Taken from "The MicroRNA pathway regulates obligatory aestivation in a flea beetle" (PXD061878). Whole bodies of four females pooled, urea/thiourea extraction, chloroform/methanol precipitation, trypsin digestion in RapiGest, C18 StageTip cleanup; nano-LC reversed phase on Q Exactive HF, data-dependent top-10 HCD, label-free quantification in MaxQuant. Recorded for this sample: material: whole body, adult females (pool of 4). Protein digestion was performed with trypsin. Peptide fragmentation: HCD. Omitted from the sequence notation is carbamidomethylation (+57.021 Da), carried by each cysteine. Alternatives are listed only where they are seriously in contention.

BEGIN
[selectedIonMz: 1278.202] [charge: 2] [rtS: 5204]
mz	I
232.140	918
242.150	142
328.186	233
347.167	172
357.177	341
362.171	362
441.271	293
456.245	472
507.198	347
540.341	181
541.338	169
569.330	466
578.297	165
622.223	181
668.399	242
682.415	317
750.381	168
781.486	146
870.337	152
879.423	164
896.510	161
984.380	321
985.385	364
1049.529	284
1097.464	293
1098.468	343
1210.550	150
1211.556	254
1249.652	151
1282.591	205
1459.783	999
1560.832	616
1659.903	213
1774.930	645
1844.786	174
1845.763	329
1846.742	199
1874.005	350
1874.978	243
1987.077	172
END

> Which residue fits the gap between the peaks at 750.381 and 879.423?
Delta = 129.042; match: glutamate (E) (residue mass 129.043).

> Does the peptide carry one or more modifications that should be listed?
No modification to report.

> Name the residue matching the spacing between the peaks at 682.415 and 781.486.
Gap of 99.071 observed, consistent with residue mass 99.068 for valine (V).

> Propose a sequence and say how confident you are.
IQDVLLVDVTPLSLGIETAGGVMSK
Reliability: 99%
Lower-ranked matches: -

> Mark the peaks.
m/z 242.150: b2
m/z 328.186: int. DVL
m/z 357.177: b3
m/z 441.271: int. DVLL
m/z 456.245: b4
m/z 541.338: a5
m/z 569.330: b5
m/z 578.297: y6
m/z 682.415: b6
m/z 750.381: y8
m/z 781.486: b7
m/z 879.423: y9
m/z 896.510: b8
m/z 1049.529: y11
m/z 1249.652: y13
m/z 1459.783: y15
m/z 1560.832: y16
m/z 1659.903: y17
m/z 1774.930: y18
m/z 1874.005: y19
m/z 1987.077: y20

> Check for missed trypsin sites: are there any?
There are none.

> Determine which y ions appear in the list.
y6, y8, y9, y11, y13, y15, y16, y17, y18, y19 and y20.